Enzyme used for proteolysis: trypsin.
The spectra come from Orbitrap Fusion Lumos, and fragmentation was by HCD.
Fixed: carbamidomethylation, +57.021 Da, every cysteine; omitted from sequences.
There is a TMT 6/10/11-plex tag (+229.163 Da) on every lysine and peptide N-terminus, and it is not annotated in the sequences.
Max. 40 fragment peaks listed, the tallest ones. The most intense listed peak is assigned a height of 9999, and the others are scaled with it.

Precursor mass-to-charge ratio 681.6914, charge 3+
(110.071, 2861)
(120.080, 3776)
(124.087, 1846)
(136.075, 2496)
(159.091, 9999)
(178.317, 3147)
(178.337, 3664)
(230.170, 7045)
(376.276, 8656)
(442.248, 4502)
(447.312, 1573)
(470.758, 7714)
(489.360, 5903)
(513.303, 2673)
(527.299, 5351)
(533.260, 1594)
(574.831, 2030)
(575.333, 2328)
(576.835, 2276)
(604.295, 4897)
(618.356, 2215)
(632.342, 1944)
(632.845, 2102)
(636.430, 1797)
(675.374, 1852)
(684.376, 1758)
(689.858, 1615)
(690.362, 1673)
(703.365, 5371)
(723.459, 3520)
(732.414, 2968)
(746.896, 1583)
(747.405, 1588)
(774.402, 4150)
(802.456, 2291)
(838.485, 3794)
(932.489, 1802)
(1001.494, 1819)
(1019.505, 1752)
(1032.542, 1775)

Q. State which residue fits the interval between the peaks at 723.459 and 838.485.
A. The gap comes to 115.026. The residue that fits is aspartate (D), residue mass 115.027.

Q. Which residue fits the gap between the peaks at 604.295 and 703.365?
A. The residue mass of valine (V) is 99.068, which matches the gap of 99.070.

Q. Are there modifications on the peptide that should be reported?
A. No modifications to list.

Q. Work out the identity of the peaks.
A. 376.276 y1 +K, 489.360 y2 +L, 636.430 y3 +F, 723.459 y4 +S, 838.485 y5 +D, 533.260 b3 +DGM, 604.295 b4 +A, 703.365 b5 +V, 774.402 b6 +A, 1019.505 b9 +TGS, 746.896 y12-H2O++, 1001.494 b9-H2O, 675.374 a5, 120.080 immonium F, 159.091 immonium W, 230.170 tag ion, 747.405 y12-H2O++ 13C

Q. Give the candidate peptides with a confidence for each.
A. DGMAVATGSWDSFLK
Match confidence: 99%

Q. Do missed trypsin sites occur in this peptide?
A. No.